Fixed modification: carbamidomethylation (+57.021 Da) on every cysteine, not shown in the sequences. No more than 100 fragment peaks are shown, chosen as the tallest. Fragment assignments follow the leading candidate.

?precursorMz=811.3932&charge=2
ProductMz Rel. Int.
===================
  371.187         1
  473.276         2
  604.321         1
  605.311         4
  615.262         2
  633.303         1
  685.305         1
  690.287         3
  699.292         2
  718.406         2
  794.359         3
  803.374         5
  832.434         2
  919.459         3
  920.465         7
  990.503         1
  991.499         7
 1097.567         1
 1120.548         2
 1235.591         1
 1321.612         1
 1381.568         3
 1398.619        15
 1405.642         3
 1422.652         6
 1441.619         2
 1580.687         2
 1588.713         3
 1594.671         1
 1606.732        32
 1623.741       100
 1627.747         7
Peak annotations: 371.187 b4-H2O, 473.276 y4, 604.321 y5, 615.262 b6-NH3, 685.305 b7-H2O, 832.434 y7, 919.459 y8, 990.503 y9
Plausible peptides:
1. SITSNEASDLMGQIR - 90%
Calculated monoisotopic mass: 1620.7777 Da
Matched intensity: 6%
Bond coverage: 5 of 14
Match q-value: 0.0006
Protein: H/ACA ribonucleoprotein complex subunit 2 (PDIGIT_LOCUS5732, A0A9W4UDF6)
Position in protein: 100-114
Measured neutral mass: 1620.772 Da
Order taken from the database: S1-E6, D9-L10, G12-R15

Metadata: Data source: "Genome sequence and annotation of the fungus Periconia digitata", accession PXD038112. The sample was taken from Periconia digitata. Enzyme: trypsin. The measurements were made on timsTOF Pro.